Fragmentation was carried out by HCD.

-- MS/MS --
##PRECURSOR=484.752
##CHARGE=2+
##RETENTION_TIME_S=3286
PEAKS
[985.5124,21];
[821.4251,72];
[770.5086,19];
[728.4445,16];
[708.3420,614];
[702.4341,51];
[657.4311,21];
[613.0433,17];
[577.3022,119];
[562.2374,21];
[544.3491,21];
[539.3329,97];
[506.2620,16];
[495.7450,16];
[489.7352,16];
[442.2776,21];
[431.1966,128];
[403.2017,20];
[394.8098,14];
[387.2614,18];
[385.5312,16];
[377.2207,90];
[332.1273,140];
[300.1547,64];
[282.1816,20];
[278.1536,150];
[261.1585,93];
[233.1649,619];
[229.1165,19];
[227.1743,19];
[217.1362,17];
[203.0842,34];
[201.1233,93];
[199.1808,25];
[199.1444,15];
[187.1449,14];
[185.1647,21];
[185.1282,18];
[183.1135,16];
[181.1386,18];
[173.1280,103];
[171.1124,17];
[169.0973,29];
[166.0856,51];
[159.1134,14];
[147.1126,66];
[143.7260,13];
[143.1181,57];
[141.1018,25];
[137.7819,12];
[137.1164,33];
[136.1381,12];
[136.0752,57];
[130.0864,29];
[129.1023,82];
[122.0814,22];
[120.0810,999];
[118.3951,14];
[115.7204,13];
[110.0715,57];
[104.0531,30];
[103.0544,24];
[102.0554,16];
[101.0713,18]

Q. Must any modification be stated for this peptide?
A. No, none.

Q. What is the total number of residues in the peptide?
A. 8 amino acid residues.

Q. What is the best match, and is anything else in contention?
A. FIMAEVMK
Reliability: 99%

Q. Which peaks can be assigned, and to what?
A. 120.0810 is imm. F, 233.1649 is a2, 708.3420 is y6, 278.1536 is y2, 332.1273 is int(MAE), 431.1966 is int(MAEV), 577.3022 is y5, 201.1233 is int(EV-CO), 261.1585 is b2, 377.2207 is y3, 129.1023 is y1-H2O, 821.4251 is y7, 147.1126 is y1, 300.1547 is int(AEV), 203.0842 is int(MA), 104.0531 is imm. M, 130.0864 is y1-NH3, 229.1165 is int(EV), 506.2620 is y4, 102.0554 is imm. E

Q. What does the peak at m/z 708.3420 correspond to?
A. Peak at m/z 708.3420, assigned y6: the last 6 residues (MAEVMK), charge 1+.

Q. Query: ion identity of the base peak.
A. Ion: imm. F. m/z: 120.0810. Corresponds to the immonium ion of phenylalanine.